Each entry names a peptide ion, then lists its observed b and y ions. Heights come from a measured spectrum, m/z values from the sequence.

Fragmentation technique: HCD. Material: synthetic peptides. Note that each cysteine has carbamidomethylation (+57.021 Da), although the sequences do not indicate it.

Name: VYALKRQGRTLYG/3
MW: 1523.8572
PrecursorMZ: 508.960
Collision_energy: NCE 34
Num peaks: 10
239.103 20 y2
263.139 50 b2
334.176 10 b3
475.762 20 y8^2
539.809 70 y9^2
587.346 10 b10^2
596.352 140 y10^2
631.870 999 y11^2
713.402 799 y12^2
794.416 20 y7

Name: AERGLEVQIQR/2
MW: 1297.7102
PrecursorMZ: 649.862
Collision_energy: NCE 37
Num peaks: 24
175.119 999 y1
201.087 260 b2
303.178 190 y2
328.672 50 b6^2
357.188 320 b3
378.206 80 b7^2
386.719 50 y6^2
414.210 50 b4
416.262 170 y3
442.235 90 b8^2
498.777 30 b9^2
527.294 180 b5
544.320 260 y4
549.823 649 y9^2
614.344 40 y10^2
643.389 609 y5
656.336 779 b6
755.405 500 b7
772.431 569 y6
883.463 799 b8
885.515 230 y7
942.537 949 y8
996.547 220 b9
1124.606 210 b10

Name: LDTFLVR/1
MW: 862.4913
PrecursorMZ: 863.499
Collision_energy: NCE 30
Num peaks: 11
175.119 240 y1
229.118 30 b2
274.187 30 y2
330.166 70 b3
387.271 20 y3
477.234 110 b4
534.340 40 y4
590.318 70 b5
635.388 999 y5
689.387 30 b6
750.414 20 y6

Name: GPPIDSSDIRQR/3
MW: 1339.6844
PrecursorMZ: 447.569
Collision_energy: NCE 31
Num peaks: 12
155.081 110 b2
175.119 30 y1
252.134 10 b3
286.685 170 y4^2
303.178 10 y2
431.230 190 y7^2
488.744 80 y8^2
545.286 110 y9^2
572.363 60 y4
593.812 999 y10^2
861.454 10 y7
976.481 20 y8

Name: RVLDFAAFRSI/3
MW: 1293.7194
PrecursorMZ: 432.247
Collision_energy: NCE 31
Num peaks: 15
132.102 30 y1
219.134 10 y2
256.177 40 b2
261.655 20 y4^2
297.174 30 y5^2
369.261 60 b3
375.235 100 y3
484.288 999 b4
522.303 500 y4
593.341 849 y5
631.356 659 b5
664.378 220 y6
702.393 190 b6
773.430 20 b7
811.446 10 y7

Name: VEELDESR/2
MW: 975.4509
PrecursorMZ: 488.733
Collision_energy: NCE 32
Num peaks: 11
175.119 80 y1
229.118 490 b2
262.151 220 y2
310.156 30 y5^2
358.161 120 b3
391.194 250 y3
471.245 20 b4
506.221 360 y4
619.305 380 y5
748.347 999 y6
877.390 430 y7

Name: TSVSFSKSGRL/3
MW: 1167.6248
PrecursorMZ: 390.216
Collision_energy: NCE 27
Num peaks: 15
132.102 70 y1
189.087 200 b2
280.679 30 y5^2
288.203 10 y2
324.195 110 y6^2
345.224 60 y3
397.730 270 y7^2
432.257 370 y4
441.246 999 y8^2
490.780 789 y9^2
534.296 899 y10^2
560.352 190 y5
647.383 410 y6
794.452 140 y7
881.484 270 y8

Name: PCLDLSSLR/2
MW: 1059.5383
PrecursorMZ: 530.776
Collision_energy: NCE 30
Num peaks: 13
175.119 100 y1
258.091 699 b2
288.203 20 y2
371.175 120 b3
375.235 50 y3
462.267 210 y4
482.250 100 y8^2
486.202 140 b4
575.351 360 y5
599.286 20 b5
690.378 599 y6
803.462 999 y7
963.493 799 y8

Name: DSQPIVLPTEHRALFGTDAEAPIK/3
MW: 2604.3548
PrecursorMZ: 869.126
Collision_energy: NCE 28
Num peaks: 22
147.113 53 y1
203.066 67 b2
331.125 93 b3
357.250 240 y3
428.178 67 b4
428.287 146 y4
541.262 67 b5
628.366 93 y6
640.330 67 b6
694.880 13 y13^2
753.414 40 b7
763.410 67 y14^2
878.455 27 y16^2
901.463 40 y9
926.981 999 y17^2
983.523 573 y18^2
1033.057 453 y19^2
1048.531 40 y10
1089.599 133 y20^2
1138.126 999 y21^2
1232.652 13 y12
1852.955 13 y17

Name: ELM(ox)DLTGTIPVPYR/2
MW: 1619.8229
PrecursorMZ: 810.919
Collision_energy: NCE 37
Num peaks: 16
175.119 230 y1
243.134 60 b2
338.182 30 y2
390.169 40 b3
435.235 599 y3
505.196 70 b4
534.303 50 y4
618.280 30 b5
631.356 999 y5
719.328 20 b6
744.440 170 y6
845.488 150 y7
902.509 719 y8
1003.557 979 y9
1116.641 190 y10
1231.668 260 y11

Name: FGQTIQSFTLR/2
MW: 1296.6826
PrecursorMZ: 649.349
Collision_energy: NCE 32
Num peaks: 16
175.119 130 y1
205.097 140 b2
288.203 50 y2
333.156 220 b3
376.208 20 y6^2
389.251 110 y3
434.203 110 b4
536.319 130 y4
547.287 30 b5
623.351 509 y5
751.410 999 y6
762.378 10 b7
864.494 519 y7
965.541 619 y8
1093.600 50 y9
1150.621 120 y10